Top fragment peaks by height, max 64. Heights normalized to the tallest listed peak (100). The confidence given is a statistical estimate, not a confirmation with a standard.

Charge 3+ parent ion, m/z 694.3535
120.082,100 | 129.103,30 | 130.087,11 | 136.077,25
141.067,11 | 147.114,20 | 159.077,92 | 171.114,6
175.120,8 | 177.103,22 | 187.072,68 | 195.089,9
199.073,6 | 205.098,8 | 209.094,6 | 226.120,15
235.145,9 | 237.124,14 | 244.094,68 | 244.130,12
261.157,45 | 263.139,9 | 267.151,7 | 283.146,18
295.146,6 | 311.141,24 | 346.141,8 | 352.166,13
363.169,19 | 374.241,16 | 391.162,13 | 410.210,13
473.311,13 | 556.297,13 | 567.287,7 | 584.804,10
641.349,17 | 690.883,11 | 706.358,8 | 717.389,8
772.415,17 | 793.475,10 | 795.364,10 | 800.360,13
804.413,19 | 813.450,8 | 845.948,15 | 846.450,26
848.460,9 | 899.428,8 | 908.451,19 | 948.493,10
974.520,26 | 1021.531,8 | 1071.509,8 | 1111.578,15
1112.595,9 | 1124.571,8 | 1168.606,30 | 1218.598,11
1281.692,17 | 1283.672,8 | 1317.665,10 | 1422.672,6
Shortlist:
- DAGFFYVIGHGISEDVINK [very strong]
Modifications: none
Molecular formula: C96H141N23O29
Theoretical neutral mass: 2080.0266 Da
Mass error: +5.8 ppm
Explained intensity: 80%
Bond coverage: 15 of 18
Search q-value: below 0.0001
Order not shown by the fragments: D1-A2, G11-I12, E14-D15
Assignments:
mz,ion
147.114,y1
261.157,y2
374.241,y3
473.311,y4
717.389,y6
804.413,y7
974.520,y9
1111.578,y10
556.297,y10++
1168.606,y11
584.804,y11++
1281.692,y12
641.349,y12++
690.883,y13++
772.415,y14++
845.948,y15++
187.072,b2
244.094,b3
391.162,b4
800.360,b7
129.103,y1-H2O
130.087,y1-NH3
244.130,y2-NH3
159.077,a2
363.169,a4
171.114,internal-IG
177.103,internal-GF-CO
195.089,internal-GH
205.098,internal-GF
235.145,internal-YV-CO
263.139,internal-YV
267.151,internal-FF-CO
283.146,internal-FY-CO
295.146,internal-FF
311.141,internal-FY
352.166,internal-GFF
410.210,internal-FYV
120.082,imm(F)
136.077,imm(Y)
846.450,y15++ iso1

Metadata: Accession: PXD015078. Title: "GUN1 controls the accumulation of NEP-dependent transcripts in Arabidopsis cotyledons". Source organism: Arabidopsis thaliana. Experimental condition: strain: Col-0; genotype: wild type; material: seedlings (cotyledons); treatment: lincomycin; time: 6 days after sowing; extract: soluble protein fraction. Proteolysis was carried out with trypsin. Instrument for these spectra: Q Exactive.